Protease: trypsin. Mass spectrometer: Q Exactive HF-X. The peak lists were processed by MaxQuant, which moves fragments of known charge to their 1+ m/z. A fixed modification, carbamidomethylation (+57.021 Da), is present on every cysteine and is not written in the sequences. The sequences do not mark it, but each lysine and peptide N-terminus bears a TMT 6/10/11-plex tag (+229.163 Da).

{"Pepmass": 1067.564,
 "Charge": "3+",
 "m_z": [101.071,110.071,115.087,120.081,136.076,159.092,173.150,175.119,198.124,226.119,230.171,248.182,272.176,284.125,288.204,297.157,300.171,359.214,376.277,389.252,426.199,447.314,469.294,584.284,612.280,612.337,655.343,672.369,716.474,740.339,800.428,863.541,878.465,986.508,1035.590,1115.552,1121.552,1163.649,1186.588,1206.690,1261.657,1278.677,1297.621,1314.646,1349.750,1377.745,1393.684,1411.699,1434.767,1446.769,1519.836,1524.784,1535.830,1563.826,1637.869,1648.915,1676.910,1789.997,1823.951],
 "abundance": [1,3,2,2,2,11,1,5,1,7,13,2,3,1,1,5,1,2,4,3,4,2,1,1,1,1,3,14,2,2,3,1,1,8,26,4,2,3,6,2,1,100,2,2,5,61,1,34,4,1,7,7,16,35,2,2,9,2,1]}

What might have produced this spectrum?
EKFGDQDVWILPQAEWQPGETLR, 0.99

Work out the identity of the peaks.
Imm-Q (101.071), Imm-F (120.081), Imm-W (159.092), y1 (175.119), internal PQ-CO (198.124), internal PQ (226.119), whole tag (230.171), internal WI-CO (272.176), internal PGE (284.125), y2 (288.204), internal PQA (297.157), internal WI (300.171), b1 (359.214), y3 (389.252), internal PQAE (426.199), internal PQAEW (612.280), y6-NH3 (655.343), y6 (672.369), b2 (716.474), internal PQAEWQ (740.339), y7 (800.428), b3 (863.541), y8 (986.508), b5 (1035.590), y9 (1115.552), b6 (1163.649), y10 (1186.588), b7-NH3 (1261.657), b7 (1278.677), y11-NH3 (1297.621), y11 (1314.646), a8 (1349.750), b8 (1377.745), y12-H2O (1393.684), y12 (1411.699), y13 (1524.784), a9 (1535.830), b9 (1563.826), y14 (1637.869), a10 (1648.915), b10 (1676.910), b11 (1789.997), y15 (1823.951)

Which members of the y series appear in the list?
y1, y2, y3, y6, y7, y8, y9, y10, y11, y12, y13, y14 and y15.

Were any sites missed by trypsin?
1, C-terminal to K2.

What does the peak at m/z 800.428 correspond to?
m/z 800.428 is y7: the last 7 residues (QPGETLR), charge 1+.